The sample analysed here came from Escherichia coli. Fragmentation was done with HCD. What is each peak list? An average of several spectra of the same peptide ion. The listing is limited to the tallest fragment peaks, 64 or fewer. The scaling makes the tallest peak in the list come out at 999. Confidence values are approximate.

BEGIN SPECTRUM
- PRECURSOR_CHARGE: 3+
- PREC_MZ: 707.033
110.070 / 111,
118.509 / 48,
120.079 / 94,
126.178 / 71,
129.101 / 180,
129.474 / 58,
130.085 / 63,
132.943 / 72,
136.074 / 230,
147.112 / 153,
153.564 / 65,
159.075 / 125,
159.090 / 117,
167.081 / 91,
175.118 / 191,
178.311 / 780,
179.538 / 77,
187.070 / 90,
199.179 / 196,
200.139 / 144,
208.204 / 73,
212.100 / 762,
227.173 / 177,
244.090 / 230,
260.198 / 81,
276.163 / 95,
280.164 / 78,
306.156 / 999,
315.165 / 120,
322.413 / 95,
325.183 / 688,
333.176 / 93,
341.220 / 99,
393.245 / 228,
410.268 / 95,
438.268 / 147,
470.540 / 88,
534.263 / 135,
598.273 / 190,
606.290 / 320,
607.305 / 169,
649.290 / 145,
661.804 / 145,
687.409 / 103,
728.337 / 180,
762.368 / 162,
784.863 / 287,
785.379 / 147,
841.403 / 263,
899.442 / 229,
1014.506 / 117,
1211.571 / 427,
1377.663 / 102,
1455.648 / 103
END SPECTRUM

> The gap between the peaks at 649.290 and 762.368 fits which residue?
Spacing 113.078 -> leucine or isoleucine (L/I), residue mass 113.084.

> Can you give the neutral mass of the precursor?
In daltons, 2118.077, from (m/z − 1.00728) × 3.

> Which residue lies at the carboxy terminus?
The residue is arginine (R).

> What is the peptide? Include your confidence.
1. PNLLLLDEPTNHLDLDMR (near certain, 99%)

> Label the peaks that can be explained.
immonium H 110.070
y1 175.118
LL-CO internal 199.179
b2 212.100
LL internal 227.173
y2 306.156
b3 325.183
NLL internal 341.220
a4 410.268
b4 438.268
y4 534.263
y10^2 606.290
y5 649.290
y11-H2O^2 661.804
y12^2 728.337
y6 762.368
y13^2 784.863
y14^2 841.403
y7 899.442
y10 1211.571
y12 1455.648

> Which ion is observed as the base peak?
The ion y2 accounts for m/z 306.156: the last 2 residues (MR), charge 1+.

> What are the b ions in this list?
b2, b3 and b4.

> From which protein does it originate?
Probable ATP-binding protein YheS (yheS, P63389), residues 449 to 466.